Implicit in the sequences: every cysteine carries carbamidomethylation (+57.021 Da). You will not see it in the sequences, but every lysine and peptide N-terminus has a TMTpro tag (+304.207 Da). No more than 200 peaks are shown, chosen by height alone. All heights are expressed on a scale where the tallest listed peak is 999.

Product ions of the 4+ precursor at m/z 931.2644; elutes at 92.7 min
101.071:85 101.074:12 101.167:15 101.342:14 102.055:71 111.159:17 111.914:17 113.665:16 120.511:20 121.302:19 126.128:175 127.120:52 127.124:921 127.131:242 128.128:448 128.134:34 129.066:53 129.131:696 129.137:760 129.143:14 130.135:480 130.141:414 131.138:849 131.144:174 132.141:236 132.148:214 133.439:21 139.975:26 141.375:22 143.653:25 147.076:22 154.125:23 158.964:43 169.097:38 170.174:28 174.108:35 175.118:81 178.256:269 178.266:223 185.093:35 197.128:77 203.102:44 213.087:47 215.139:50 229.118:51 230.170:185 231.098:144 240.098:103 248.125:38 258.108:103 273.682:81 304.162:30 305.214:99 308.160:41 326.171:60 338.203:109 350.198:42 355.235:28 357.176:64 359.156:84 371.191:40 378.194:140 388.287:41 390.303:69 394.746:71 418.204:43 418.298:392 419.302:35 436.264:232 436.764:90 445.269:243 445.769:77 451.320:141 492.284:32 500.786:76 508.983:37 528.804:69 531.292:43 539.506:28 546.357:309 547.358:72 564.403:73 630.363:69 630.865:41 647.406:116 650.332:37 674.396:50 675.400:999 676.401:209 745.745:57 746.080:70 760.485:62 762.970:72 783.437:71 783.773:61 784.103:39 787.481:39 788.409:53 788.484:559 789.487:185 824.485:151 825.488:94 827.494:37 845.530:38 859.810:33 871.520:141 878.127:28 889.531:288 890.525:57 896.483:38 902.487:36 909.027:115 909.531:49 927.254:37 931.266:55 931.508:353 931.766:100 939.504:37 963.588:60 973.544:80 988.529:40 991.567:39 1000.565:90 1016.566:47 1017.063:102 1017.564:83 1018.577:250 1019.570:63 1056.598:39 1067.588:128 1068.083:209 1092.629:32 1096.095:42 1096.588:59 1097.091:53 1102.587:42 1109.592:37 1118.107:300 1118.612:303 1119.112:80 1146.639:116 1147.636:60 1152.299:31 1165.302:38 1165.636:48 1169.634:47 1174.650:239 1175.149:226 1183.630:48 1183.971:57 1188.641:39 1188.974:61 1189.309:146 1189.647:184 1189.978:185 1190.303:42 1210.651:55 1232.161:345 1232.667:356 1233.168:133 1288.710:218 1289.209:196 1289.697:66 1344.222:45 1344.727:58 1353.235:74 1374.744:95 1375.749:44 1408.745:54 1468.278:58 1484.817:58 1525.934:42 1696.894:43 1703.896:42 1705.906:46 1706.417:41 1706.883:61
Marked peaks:
| m/z | ion |
|---|---|
| 175.12 | y1 +R |
| 304.16 | y2 +E |
| 418.20 | y3 +N |
| 531.29 | y4 +L |
| 963.59 | y5 +K |
| 1092.63 | y6 +E |
| 762.97 | y7++ +K |
| 508.98 | y7+++ |
| 827.49 | y8++ +E |
| 909.03 | y9++ +Y |
| 973.54 | y10++ +E |
| 1017.06 | y11++ +S |
| 1067.59 | y12++ +T |
| 1118.11 | y13++ +T |
| 745.75 | y13+++ |
| 1174.65 | y14++ +I |
| 783.44 | y14+++ |
| 1232.16 | y15++ +D |
| 1288.71 | y16++ +L |
| 418.30 | b1 +I |
| 546.36 | b2 +Q |
| 675.40 | b3 +E |
| 788.48 | b4 +I |
| 889.53 | b5 +T |
| 1018.58 | b6 +E |
| 1146.64 | b7 +Q |
| 1374.74 | b9 +LD |
| 1109.59 | y13-NH3++ |
| 1344.22 | y17-NH3++ |
| 1408.75 | y18-NH3++ |
| 871.52 | b5-H2O |
| 1000.57 | b6-H2O |
| 390.30 | a1 |
| 647.41 | a3 |
| 760.49 | a4 |
| 931.27 | prec++++ |
| 185.09 | internal-TT-H2O |
| 197.13 | internal-IT-H2O |
| 203.10 | internal-TT |
| 213.09 | internal-TE-H2O |
| 215.14 | internal-IT |
| 229.12 | internal-LD |
| 231.10 | internal-TE |
| 240.10 | internal-QE-H2O |
| 258.11 | internal-QE |
| 357.18 | internal-QLD |
| 359.16 | internal-TEQ |
| 371.19 | internal-QEI |
| 101.07 | imm(Q) |
| 102.06 | imm(E) |
| 305.21 | intact tag |
| 126.13 | tag reporter |
| 127.12 | tag reporter |
| 127.12 | tag reporter |
| 127.13 | tag reporter |
| 128.13 | tag reporter |
| 128.13 | tag reporter |
| 129.13 | tag reporter |
| 129.14 | tag reporter |
| 129.14 | tag reporter |
| 130.14 | tag reporter |
| 130.14 | tag reporter |
| 131.14 | tag reporter |
| 131.14 | tag reporter |
| 132.14 | tag reporter |
| 132.15 | tag reporter |
| 419.30 | b1 13C |
| 547.36 | b2 13C |
| 676.40 | b3 13C |
| 746.08 | y13+++ 13C |
| 783.77 | y14+++ 13C |
| 784.10 | y14+++ 13C2 |
| 789.49 | b4 13C |
| 909.53 | y9++ 13C |
| 1017.56 | y11++ 13C |
| 1068.08 | y12++ 13C |
| 1118.61 | y13++ 13C |
| 1119.11 | y13++ 13C2 |
| 1147.64 | b7 13C |
| 1175.15 | y14++ 13C |
| 1232.67 | y15++ 13C |
| 1233.17 | y15++ 13C2 |
| 1289.21 | y16++ 13C |
| 1344.73 | y17-NH3++ 13C |
| 1375.75 | b9 13C |
Candidate peptides:
1. IQEITEQLDITTSEYEKEKLNER	99%
Mods: only the fixed ones
Elemental formula: C144[13C]21H272N34[15N]6O55
Theoretical neutral mass: 3721.0243 Da
Organism: Mus musculus
Measured neutral mass: 3721.028 Da
Residues whose order the peaks leave open: none

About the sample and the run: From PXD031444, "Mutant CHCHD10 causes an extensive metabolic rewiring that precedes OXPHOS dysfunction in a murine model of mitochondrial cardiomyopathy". The specimen is from Mus musculus. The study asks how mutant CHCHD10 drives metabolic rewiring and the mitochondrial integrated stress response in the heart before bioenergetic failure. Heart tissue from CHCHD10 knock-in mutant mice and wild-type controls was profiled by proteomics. Conditions of this sample: material: heart. Enzymatic digestion was performed using trypsin. Note that the data were acquired on Orbitrap Fusion Lumos with HCD fragmentation.